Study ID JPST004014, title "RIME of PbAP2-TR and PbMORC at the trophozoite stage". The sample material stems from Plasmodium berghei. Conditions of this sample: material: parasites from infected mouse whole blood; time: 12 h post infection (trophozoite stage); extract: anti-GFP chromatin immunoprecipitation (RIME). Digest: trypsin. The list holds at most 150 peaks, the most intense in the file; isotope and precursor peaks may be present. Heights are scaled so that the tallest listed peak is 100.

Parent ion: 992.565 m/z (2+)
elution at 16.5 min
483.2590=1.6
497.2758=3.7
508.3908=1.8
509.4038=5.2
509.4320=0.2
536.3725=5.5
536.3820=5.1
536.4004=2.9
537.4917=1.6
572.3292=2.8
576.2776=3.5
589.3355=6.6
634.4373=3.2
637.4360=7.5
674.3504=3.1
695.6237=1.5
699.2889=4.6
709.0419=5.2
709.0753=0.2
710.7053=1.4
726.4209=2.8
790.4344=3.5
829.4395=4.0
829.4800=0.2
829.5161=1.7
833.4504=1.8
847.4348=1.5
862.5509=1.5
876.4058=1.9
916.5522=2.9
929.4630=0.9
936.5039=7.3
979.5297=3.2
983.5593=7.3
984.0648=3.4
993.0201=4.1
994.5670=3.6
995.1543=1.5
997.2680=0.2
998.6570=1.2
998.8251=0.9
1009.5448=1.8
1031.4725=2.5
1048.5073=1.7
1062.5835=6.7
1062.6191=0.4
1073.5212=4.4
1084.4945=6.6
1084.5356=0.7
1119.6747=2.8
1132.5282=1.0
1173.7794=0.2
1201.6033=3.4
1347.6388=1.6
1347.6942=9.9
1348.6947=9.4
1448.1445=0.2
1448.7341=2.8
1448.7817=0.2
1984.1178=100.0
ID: LPVLITPQGSLFESNAIGK
Chance of being right: 0.90
Close rivals: none found
Mods: none
Molecular formula: C91H150N22O27
Theoretical neutral mass: 1983.1041 Da
Share of listed intensity explained: 60%
Bond coverage: 5 of 18
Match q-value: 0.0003
Protein match: Elongation factor 1-gamma, putative (PBK173_000413000, A0A122ISF6)
Residues whose order the peaks leave open: L1-I5, P7-Q8, G9-L11, F12-E13, S14-K19
Fragment ions: 483.2590 [int. PQGSL], 508.3908 [a5], 536.3820 [b5], 589.3355 [y6], 637.4360 [b6], 674.3504 [y13^2+], 829.4395 [y16-17^2+], 847.4348 [y8-18], 862.5509 [b8], 983.5593 [p-18^2+], 984.0648 [p-18^2+ isotope], 1119.6747 [b11], 1347.6942 [y13], 1348.6947 [y13 isotope], 1448.7341 [y14], 1984.1178 [p]